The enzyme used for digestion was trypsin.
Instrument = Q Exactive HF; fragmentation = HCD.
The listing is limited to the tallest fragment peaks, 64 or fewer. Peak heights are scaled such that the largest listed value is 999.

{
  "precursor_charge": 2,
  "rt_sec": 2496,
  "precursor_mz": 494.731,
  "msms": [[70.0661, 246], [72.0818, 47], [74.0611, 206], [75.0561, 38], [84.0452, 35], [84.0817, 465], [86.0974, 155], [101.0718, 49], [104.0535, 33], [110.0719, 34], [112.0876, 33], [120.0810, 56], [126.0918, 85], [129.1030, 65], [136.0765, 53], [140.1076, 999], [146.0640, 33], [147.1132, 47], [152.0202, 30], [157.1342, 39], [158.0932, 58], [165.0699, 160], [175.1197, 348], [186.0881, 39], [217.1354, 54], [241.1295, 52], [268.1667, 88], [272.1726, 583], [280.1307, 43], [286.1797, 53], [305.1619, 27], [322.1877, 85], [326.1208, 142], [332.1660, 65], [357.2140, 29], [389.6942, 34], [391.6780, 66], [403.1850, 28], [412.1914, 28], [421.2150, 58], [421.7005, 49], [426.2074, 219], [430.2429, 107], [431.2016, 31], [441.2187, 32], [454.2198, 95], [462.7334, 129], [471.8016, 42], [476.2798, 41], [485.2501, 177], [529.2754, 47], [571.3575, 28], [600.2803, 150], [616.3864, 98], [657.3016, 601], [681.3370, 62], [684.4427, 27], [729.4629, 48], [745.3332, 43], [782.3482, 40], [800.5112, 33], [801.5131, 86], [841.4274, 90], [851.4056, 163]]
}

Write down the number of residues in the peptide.
Its length is 7 residues.

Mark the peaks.
104.05 = M immonium, 112.09 = R-NH3 immonium, 120.08 = F immonium, 136.08 = Y immonium, 158.09 = y1-NH3, 175.12 = y1, 268.17 = b2-CH4SO, 305.16 = y2-NH3, 322.19 = y2, 332.17 = b2, 421.22 = y6++, 462.73 = p-CH4SO++, 485.25 = y3, 600.28 = y4, 657.30 = y5, 841.43 = y6

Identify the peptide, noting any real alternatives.
M[+15.9949]K[+56.0262]GDYFR (highly likely)